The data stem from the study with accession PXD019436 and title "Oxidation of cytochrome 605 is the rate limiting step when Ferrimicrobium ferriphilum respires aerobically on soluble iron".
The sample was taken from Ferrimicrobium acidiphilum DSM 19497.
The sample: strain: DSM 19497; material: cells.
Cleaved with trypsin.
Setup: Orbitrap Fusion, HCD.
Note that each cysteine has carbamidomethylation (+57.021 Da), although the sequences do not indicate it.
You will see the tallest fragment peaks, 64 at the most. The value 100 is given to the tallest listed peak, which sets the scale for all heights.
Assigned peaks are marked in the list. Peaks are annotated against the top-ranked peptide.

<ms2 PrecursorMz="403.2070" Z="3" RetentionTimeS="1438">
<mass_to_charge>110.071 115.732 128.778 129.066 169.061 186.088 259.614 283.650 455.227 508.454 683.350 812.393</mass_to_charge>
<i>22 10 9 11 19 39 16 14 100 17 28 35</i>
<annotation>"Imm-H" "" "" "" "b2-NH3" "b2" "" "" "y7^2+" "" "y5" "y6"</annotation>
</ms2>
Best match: GQLPEHELER
Posterior probability: 0.90
Mods: none
Chemical formula: C51H82N16O18
Monoisotopic mass: 1206.5993 Da
Mass error: -0.1 ppm
Explained intensity: 76%
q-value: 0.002
Measured neutral mass: 1206.599 Da
Residues whose order the peaks leave open: G1-Q2, H6-R10